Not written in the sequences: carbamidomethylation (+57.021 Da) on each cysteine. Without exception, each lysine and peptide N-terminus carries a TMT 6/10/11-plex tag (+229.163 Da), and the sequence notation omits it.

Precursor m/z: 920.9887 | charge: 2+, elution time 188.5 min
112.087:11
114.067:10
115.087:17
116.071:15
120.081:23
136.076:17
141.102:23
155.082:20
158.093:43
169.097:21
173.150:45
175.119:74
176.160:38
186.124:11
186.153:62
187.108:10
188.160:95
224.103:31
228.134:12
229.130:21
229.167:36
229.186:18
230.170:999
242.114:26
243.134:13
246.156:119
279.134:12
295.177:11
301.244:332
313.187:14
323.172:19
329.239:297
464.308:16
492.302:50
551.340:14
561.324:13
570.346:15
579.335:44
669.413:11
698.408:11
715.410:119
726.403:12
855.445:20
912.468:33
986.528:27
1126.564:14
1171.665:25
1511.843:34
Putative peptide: VYSFEGVDGGLLEAR, 99%
Theoretical neutral mass: 1839.9570 Da; Precursor mass error: +3.2 ppm; Explained intensity: 79%; Order not fixed by the main ion series: V7-D8, G9-E13
Peak identities: {"112.087": "imm(R-NH3)", "120.081": "imm(F)", "136.076": "imm(Y)", "158.093": "y1-NH3", "175.119": "y1", "228.134": "internal GGL", "229.130": "y2-NH3", "230.170": "intact tag", "243.134": "internal LE", "246.156": "y2", "301.244": "a1", "329.239": "b1", "464.308": "a2", "492.302": "b2", "551.340": "a3", "561.324": "b3-H2O", "579.335": "b3", "698.408": "a4", "715.410": "y7", "726.403": "b4", "855.445": "b5", "912.468": "b6", "986.528": "y10", "1126.564": "b8"}

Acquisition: Sampled organism(s): Emiliania huxleyi. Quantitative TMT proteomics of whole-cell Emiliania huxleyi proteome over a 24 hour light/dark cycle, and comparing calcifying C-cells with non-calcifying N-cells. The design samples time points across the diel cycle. Cells sonicated in SDS buffer, FASP/on-filter tryptic digest, TMT labelling, C18 desalting; nanoLC (EASY-nLC 1000, C18, 4 h gradient) on Q Exactive HF. Proteolytic enzyme: trypsin. Recorded with HCD fragmentation (instrument: Q Exactive HF).